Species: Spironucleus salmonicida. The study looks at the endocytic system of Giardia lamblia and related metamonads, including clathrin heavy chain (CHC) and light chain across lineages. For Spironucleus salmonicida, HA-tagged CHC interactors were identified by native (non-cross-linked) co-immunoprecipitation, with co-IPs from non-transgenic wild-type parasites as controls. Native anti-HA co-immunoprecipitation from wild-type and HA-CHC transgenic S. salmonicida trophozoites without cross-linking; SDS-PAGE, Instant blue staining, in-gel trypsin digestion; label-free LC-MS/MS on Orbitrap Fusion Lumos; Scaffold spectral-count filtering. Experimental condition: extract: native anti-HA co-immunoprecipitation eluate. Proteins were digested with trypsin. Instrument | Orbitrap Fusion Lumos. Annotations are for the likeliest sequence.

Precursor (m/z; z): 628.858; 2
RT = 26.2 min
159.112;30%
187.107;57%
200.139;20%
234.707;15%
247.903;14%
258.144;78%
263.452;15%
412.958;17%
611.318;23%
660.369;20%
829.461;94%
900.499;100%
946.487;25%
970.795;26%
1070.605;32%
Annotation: 829.46: y7; 900.50: y8; 1070.61: y10; 187.11: b2; 258.14: b3; 159.11: a2
Sequence: SVAVAPTEELLK
Confidence: highly likely, 90%
PTMs: none
Chemical formula: C56H97N13O19
Cleavages seen: 4 of 11
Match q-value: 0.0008
Protein match: Uncharacterized protein (SS50377_11896, V6LTL0)
Residues: 173-184
Neutral mass: 1255.701 Da